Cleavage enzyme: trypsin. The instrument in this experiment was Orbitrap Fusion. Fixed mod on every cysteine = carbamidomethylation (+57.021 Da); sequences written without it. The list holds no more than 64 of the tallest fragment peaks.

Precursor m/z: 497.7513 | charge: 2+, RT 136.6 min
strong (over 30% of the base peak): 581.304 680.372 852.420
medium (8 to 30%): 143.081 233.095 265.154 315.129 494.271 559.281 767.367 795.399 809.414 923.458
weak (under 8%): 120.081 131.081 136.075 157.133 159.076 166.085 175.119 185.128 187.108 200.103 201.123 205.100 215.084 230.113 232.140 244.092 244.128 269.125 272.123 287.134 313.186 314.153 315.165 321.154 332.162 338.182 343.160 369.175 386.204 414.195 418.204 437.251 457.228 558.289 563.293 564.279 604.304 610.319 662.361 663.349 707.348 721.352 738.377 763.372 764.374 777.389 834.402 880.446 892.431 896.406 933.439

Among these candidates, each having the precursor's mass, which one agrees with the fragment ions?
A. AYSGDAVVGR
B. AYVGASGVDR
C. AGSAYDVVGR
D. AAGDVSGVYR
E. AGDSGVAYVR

D (AAGDVSGVYR).

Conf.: 0.99
Peaks accounted for: 136.075 is imm Y | 143.081 is b(2) | 175.119 is y(1) | 187.108 is internal VS | 200.103 is b(3) | 244.092 is internal AGD | 244.128 is internal VSG | 272.123 is internal GDV | 287.134 is a(4) | 315.129 is b(4) | 321.154 is y(2)-NH3 | 338.182 is y(2) | 343.160 is internal AGDV | 386.204 is a(5) | 414.195 is b(5) | 418.204 is y(8)-NH3(2+) | 437.251 is y(3) | 494.271 is y(4) | 563.293 is y(5)-H2O | 564.279 is y(5)-NH3 | 581.304 is y(5) | 662.361 is y(6)-H2O | 663.349 is y(6)-NH3 | 680.372 is y(6) | 777.389 is y(7)-H2O | 795.399 is y(7) | 834.402 is y(8)-H2O | 852.420 is y(8) | 923.458 is y(9)